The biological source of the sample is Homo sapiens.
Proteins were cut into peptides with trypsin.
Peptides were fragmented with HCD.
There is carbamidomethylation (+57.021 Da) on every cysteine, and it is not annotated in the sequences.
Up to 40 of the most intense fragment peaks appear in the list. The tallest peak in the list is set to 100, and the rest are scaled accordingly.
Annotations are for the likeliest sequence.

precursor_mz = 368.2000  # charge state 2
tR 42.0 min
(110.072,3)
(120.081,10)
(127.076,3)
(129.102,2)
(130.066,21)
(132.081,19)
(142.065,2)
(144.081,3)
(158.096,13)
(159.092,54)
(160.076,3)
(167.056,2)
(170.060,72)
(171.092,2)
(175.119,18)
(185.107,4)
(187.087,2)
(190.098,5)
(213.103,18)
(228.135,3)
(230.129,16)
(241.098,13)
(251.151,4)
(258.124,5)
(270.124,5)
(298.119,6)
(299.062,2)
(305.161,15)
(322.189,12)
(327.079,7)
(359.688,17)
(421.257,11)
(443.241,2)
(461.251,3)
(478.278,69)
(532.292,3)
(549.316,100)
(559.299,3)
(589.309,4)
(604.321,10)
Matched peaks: y1 +R 175.119, y2 +F 322.189, y3 +V 421.257, y4 +G 478.278, y5 +A 549.316, b2 +WA 258.124, y2-NH3 305.161, y4-NH3 461.251, y5-NH3 532.292, a2 230.129, precursor-NH3(2+) 359.688, internal AGV 228.135, Imm-F 120.081, Imm-W 159.092
Top candidate: WAGVFR (99%)
Theoretical neutral mass: 734.3864 Da
Precursor error: -1.3 ppm
Cleavages seen: 5 of 5
Protein: Exocyst complex component 6 (EXOC6, Q8TAG9)
Protein's organism: Homo sapiens
Measured neutral mass: 734.385 Da
Stretches of unproven order: none